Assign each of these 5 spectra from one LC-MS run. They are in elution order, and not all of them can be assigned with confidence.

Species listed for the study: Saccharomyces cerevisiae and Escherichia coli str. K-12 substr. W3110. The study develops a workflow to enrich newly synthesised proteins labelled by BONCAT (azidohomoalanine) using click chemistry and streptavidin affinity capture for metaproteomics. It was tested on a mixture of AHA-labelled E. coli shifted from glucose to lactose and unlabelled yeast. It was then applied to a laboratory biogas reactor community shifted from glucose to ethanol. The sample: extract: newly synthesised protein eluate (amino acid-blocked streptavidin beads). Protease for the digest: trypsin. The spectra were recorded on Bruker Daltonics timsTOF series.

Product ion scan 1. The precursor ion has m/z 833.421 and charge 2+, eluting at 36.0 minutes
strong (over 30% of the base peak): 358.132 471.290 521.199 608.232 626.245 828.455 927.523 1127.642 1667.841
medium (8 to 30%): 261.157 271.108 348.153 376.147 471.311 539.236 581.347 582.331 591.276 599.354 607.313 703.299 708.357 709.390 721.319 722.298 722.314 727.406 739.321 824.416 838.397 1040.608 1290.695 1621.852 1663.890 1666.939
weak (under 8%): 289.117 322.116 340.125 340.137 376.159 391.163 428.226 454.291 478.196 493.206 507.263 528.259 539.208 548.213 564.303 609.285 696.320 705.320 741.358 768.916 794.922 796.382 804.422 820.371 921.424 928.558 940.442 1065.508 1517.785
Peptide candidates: {"(carb)-STGSYSLVTQQPLGGK": 0.80}
Fragment assignments:
mz,ion
261.157,y3
271.108,b3-H2O
289.117,b3
348.153,a4
358.132,b4-H2O
376.147,b4
471.290,y5
521.199,b5-H2O
539.208,b5
582.331,y6-NH3
599.354,y6
608.232,b6-H2O
626.245,b6
721.319,b7-H2O
727.406,y7
739.321,b7
820.371,b8-H2O
824.416,prec-H2O++
828.455,y8
838.397,b8
921.424,b9-H2O
927.523,y9
1040.608,y10
1127.642,y11
1290.695,y12
1517.785,y15-H2O

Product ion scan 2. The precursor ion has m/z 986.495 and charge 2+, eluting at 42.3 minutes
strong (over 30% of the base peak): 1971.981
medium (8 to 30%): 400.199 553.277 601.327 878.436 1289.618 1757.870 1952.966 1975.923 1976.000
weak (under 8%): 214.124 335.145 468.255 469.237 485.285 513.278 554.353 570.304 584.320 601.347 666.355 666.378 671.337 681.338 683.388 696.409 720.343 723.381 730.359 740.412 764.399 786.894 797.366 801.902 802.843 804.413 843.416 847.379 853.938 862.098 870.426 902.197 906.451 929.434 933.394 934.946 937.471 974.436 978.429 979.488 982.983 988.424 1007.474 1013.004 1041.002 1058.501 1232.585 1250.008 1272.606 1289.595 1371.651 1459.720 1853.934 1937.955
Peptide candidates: {"VNWLGLGPQENYPDRLT": 0.99}
Cleavages seen: 10 of 16
Protein: Beta-galactosidase (lacZ, Q8X685)
Fragment assignments:
mz,ion
400.199,b3
485.285,a4
513.278,b4
553.277,b5-NH3
570.304,b5
601.327,y5
666.355,b6-NH3
683.388,b6
723.381,b7-NH3
730.359,y13++
740.412,b7
764.399,y6
786.894,y14++
870.426,b15++
878.436,y7
1007.474,y8
1232.585,y10
1272.606,y11-NH3
1289.618,y11
1371.651,b12
1459.720,y13
1971.981,prec

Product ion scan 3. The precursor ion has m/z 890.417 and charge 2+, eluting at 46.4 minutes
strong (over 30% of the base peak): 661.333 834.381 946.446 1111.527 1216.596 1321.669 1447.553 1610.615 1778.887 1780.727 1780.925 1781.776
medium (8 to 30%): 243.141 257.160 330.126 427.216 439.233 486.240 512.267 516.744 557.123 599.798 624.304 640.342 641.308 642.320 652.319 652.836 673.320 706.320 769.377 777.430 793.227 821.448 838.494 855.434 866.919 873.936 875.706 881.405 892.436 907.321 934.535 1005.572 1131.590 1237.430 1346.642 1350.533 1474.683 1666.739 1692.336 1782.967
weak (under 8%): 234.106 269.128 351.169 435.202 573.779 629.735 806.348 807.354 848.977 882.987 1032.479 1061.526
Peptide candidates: {"MPSAVGYQPTLAEEMGV": 0.85}
Cleavages seen: 6 of 16
Protein: ATP synthase subunit beta (atpD, P0ABB6)
Fragment assignments:
mz,ion
486.240,b5
706.320,b7
834.381,b8
881.405,prec-H2O++
946.446,y9
1032.479,b10
1216.596,b12
1474.683,b14

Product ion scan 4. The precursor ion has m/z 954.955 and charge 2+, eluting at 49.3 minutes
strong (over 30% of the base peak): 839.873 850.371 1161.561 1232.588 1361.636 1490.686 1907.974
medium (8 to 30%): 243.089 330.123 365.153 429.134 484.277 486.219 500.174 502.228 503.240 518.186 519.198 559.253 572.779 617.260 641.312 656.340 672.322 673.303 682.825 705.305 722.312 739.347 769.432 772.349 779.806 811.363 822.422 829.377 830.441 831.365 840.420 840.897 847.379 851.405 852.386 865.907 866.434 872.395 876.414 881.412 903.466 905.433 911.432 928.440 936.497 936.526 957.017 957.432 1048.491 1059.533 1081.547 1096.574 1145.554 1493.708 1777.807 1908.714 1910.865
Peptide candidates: {"M(ox)PSAVGYQPTLAEEMGVL": 0.85, "PM(ox)SAVGYQPTLAEEMGVL": 0.10}
Cleavages seen: 10 of 17
Protein: ATP synthase subunit beta (atpD, P0ABB6)
Fragment assignments under the best match:
mz,ion
502.228,b5
559.253,b6
641.312,int PTLAEE
722.312,b7
850.371,b8
1048.491,b10
1059.533,y10
1161.561,b11
1232.588,b12
1361.636,b13
1490.686,b14
1777.807,b17

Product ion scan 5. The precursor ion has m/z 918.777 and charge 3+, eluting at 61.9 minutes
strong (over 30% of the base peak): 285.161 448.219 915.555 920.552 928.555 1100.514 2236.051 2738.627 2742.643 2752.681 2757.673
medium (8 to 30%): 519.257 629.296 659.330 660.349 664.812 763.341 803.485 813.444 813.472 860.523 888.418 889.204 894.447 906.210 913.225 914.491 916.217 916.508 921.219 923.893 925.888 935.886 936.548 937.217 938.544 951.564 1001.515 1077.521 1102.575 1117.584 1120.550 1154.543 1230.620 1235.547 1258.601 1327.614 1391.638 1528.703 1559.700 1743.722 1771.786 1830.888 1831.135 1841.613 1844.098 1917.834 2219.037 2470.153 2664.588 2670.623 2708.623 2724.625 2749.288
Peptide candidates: {"(carb)-GLAYAPYADLVWC(cam)ETSTPDLELAR": 0.40}
Fragment assignments:
mz,ion
285.161,b3
448.219,b4
519.257,b5
813.444,y7
914.491,y8
1001.515,y9
1102.575,y10
1391.638,y12
1559.700,y13-H2O
2219.037,y19-NH3
2236.051,y19
2470.153,y21